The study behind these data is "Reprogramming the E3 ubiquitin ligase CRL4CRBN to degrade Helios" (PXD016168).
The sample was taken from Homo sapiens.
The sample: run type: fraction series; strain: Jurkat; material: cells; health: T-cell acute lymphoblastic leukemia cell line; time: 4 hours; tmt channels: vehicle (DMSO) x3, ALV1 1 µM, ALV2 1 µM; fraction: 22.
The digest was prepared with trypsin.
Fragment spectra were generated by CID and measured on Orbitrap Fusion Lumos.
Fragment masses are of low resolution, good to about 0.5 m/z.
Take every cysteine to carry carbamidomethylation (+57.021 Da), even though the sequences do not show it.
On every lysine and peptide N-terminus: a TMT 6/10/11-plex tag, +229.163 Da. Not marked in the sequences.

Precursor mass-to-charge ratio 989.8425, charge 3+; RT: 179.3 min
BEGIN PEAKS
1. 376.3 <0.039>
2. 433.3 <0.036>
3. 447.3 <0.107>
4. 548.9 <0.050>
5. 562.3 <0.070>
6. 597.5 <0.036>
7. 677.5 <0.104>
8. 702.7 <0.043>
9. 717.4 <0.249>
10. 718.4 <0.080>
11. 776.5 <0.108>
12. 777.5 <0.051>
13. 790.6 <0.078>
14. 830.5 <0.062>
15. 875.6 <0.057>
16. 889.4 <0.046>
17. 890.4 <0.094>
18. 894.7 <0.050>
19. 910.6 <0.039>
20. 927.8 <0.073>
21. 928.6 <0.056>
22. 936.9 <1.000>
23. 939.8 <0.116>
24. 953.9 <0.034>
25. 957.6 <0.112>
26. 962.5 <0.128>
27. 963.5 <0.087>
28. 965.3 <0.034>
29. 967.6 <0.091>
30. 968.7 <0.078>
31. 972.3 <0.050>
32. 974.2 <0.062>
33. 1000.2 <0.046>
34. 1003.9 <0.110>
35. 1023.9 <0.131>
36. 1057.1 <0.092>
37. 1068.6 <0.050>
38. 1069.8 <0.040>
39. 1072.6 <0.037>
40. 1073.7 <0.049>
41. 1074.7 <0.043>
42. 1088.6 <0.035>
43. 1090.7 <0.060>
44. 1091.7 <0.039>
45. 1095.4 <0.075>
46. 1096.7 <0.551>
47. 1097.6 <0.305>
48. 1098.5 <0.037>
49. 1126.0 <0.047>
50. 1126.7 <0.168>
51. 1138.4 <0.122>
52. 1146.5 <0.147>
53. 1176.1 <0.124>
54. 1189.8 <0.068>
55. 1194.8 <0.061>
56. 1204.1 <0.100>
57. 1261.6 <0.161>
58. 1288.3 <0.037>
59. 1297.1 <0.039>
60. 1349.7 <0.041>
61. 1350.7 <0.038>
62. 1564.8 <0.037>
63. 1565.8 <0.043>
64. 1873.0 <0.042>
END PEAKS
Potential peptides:
- MQLDLHEPPLSQCVQWVDDAK - 0.99
Elemental formula: C125[13C]8H209N31[15N]2O39S2
Calculated mass: 2966.5036 Da
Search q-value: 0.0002
Protein's organism: Homo sapiens
Neutral mass: 2966.506 Da
Order not shown by the fragments: M1-D4, P9-L10, S11-Q12
Ions assigned: y(1) at 376.3; y(2) at 447.3; b(7) 2+ at 548.9; y(3) at 562.3; b(8) 2+ at 597.5; y(4) at 677.5; b(10) 2+ at 702.7; b(4) at 717.4; b(4) iso1 at 718.4; y(5) at 776.5; y(5) iso1 at 777.5; b(5) at 830.5; b(13) 2+ at 890.4; y(14) 2+ at 936.9; b(14) 2+ at 939.8; y(6) at 962.5; y(6) iso1 at 963.5; b(6) at 967.6; b(15) 2+ at 1003.9; a(7) at 1068.6; y(7)-H2O at 1072.6; y(7) at 1090.7; y(7) iso1 at 1091.7; b(16) 2+ or b(7) at 1096.7; y(17) 2+ at 1126.0; b(17) 2+ at 1146.5; y(8) at 1189.8; b(19) 2+ at 1261.6; y(9) at 1349.7; y(9) iso1 at 1350.7; y(11) at 1564.8; y(11) iso1 at 1565.8